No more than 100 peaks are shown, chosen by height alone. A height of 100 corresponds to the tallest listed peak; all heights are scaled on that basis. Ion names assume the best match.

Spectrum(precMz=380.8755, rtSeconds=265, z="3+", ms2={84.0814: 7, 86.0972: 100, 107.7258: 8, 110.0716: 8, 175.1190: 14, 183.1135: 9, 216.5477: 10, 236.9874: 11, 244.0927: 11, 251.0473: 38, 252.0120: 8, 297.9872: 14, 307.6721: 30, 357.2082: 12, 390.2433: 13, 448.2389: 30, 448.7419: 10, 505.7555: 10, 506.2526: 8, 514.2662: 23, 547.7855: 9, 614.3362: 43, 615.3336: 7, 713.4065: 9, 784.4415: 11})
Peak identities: 84.0814 is immonium K-NH3; 86.0972 is immonium L/I; 110.0716 is immonium H; 175.1190 is y1; 244.0927 is internal NE; 307.6721 is y5²⁺; 357.2082 is y6²⁺; 390.2433 is y3; 448.2389 is y8-H2O²⁺; 448.7419 is y8-H2O²⁺ 13C; 505.7555 is y9-NH3²⁺; 506.2526 is y9-NH3²⁺ 13C; 514.2662 is y9²⁺; 614.3362 is y5; 713.4065 is y6; 784.4415 is y7
Sequences that fit:
1. LNEAVSHSKR (very strong, 99%)
Molecular formula: C47H81N17O16 | Precursor mass error: -0.0 ppm | Matched intensity: 75% | Organism: Frankia alni | Neutral mass: 1139.605 Da | Residues the ladder does not order: N2-E3, S6-H7, S8-K9

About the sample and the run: Organism of origin: Frankia alni ACN14a. Recorded for this sample: strain: ACN14a. Digest: trypsin. Instrument of acquisition: Q Exactive.